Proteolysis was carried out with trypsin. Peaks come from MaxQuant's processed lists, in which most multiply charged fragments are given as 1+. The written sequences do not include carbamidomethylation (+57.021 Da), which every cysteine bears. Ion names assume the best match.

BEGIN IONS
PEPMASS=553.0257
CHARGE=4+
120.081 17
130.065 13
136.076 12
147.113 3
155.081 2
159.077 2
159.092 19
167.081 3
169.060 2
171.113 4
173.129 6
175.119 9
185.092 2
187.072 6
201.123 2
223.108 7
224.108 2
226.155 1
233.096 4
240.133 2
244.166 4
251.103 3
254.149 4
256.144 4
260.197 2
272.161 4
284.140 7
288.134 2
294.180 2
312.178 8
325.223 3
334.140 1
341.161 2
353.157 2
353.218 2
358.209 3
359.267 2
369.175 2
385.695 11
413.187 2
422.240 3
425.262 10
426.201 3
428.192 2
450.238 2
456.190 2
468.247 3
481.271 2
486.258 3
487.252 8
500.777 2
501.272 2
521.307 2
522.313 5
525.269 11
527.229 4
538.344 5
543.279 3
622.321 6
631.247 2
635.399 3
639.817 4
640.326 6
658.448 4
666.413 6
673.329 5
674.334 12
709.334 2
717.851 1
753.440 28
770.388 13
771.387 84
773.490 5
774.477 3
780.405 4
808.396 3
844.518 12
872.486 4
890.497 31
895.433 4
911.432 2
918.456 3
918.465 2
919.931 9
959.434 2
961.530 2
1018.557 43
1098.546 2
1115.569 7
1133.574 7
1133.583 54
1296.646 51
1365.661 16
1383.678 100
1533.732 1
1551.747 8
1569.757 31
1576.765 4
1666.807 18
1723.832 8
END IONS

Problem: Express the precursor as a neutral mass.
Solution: 2208.074 Da, found by subtracting 1.00728 from the m/z and multiplying the difference by 4.

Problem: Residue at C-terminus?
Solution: Arginine (R).

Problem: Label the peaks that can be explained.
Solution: 175.119 -> y(1) +R | 312.178 -> y(2) +H | 425.262 -> y(3) +I | 538.344 -> y(4) +I | 753.440 -> y(6) +SQ | 890.497 -> y(7) +H | 961.530 -> y(8) +A | 481.271 -> y(8)++ | 1018.557 -> y(9) +G | 1133.583 -> y(10) +D | 1296.646 -> y(11) +Y | 1383.678 -> y(12) +S | 1569.757 -> y(13) +W | 1666.807 -> y(14) +P | 1723.832 -> y(15) +G | 919.931 -> y(16)++ +D | 171.113 -> b(2) +LG | 272.161 -> b(3) +T | 486.258 -> b(5) +VD | 543.279 -> b(6) +G | 640.326 -> b(7) +P | 872.486 -> y(7)-H2O | 500.777 -> y(9)-H2O++ | 501.272 -> y(9)-NH3++ | 1115.569 -> y(10)-H2O | 639.817 -> y(11)-H2O++ | 1365.661 -> y(12)-H2O | 1551.747 -> y(13)-H2O | 254.149 -> b(3)-H2O | 353.218 -> b(4)-H2O | 468.247 -> b(5)-H2O | 525.269 -> b(6)-H2O | 622.321 -> b(7)-H2O | 808.396 -> b(8)-H2O | 895.433 -> b(9)-H2O | 244.166 -> a(3) | 155.081 -> internal GP | 159.077 -> internal GT | 173.129 -> internal TV-CO | 201.123 -> internal TV | 223.108 -> internal SY-CO | 251.103 -> internal SY | 256.144 -> internal PW-CO | 284.140 -> internal PW | 341.161 -> internal GPW | 353.157 -> internal HSQ | 369.175 -> internal VDGP | 428.192 -> internal GPWS | 456.190 -> internal DGPW | 136.076 -> imm Y | 159.092 -> imm W

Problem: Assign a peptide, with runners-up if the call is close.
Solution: LGTVDGPWSYDGAHSQIIHR, firm

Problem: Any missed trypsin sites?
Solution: It has none.